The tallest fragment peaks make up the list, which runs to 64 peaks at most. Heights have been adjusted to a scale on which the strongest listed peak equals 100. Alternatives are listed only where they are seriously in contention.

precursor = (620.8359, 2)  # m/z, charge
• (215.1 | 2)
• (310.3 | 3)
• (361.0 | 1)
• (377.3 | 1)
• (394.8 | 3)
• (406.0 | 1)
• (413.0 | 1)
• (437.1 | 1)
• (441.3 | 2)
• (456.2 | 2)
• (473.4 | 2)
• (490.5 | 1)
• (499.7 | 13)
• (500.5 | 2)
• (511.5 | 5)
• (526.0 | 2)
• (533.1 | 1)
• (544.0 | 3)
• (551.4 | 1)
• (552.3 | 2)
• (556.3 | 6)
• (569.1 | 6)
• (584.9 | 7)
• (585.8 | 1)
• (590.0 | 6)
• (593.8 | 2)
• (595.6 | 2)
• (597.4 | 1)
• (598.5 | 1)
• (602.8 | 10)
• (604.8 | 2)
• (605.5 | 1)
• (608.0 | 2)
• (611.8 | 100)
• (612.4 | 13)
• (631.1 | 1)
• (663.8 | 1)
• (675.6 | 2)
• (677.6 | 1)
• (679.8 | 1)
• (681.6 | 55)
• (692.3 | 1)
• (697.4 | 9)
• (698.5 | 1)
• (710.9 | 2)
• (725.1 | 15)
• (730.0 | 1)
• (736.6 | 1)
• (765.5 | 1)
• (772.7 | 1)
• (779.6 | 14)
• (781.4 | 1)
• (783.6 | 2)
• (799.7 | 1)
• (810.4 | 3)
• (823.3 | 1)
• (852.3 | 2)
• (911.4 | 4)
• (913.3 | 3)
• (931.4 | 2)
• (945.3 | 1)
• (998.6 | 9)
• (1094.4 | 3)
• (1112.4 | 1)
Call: EISTLKQMYK
Chance of being right: 99%
Mods: none | Calculated monoisotopic mass: 1239.6533 Da | Matched intensity: 46% | Bonds covered: 7 of 9 | Source protein: Extracellular zinc metalloproteinase, M10 family (zmp2, F9UL67) | Species: Lactiplantibacillus plantarum
Annotation:
310.3: y2
569.1: y4
697.4: y5
810.4: y6
911.4: y7
998.6: y8
499.7: y8 2+
556.3: y9 2+
544.0: b5
931.4: b8
913.3: b8-H2O
611.8: precursor-H2O 2+
698.5: y5 isotope

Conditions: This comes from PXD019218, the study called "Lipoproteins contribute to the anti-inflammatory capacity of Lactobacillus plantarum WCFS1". Species: Lactiplantibacillus plantarum WCFS1. Conditions of this sample: strain: WCFS1; material: culture supernatant proteins; medium: chemically defined medium; extract: TCA precipitation, SDS-PAGE gel slices; genotype: lgt deletion mutant; fraction: gel slice 5. Proteolysis: trypsin. The measurements used LTQ Orbitrap as the mass spectrometer and CID for fragmentation. Fragment m/z values are accurate only to about 0.5.